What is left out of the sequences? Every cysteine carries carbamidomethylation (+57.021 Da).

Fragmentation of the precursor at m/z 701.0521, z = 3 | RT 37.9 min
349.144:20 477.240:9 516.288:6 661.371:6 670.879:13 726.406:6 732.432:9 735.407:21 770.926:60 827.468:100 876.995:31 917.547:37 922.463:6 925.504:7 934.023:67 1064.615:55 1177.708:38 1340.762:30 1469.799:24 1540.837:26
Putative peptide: SFNVLAEYLFGKNTIKEK (near certain)
Mods: none
Intensity explained: 92%
Backbone bonds with an ion: 10 of 17
Neutral mass: 2100.134 Da
Assigned peaks: 670.879 is y11 2+, 726.406 is y12-H2O 2+, 732.432 is y6, 735.407 is y12 2+, 770.926 is y13 2+, 827.468 is y14 2+, 876.995 is y15 2+, 917.547 is y8, 925.504 is y16-NH3 2+, 934.023 is y16 2+, 1064.615 is y9, 1177.708 is y10, 1340.762 is y11, 1469.799 is y12, 1540.837 is y13

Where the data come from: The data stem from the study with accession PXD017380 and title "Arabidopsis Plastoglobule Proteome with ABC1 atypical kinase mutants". Sample: Arabidopsis thaliana. The sample: strain: Col-0; time: 2.5 weeks growth; medium: soil, 16 hour photoperiod. The digesting enzyme was trypsin. The measurements were made on Q Exactive.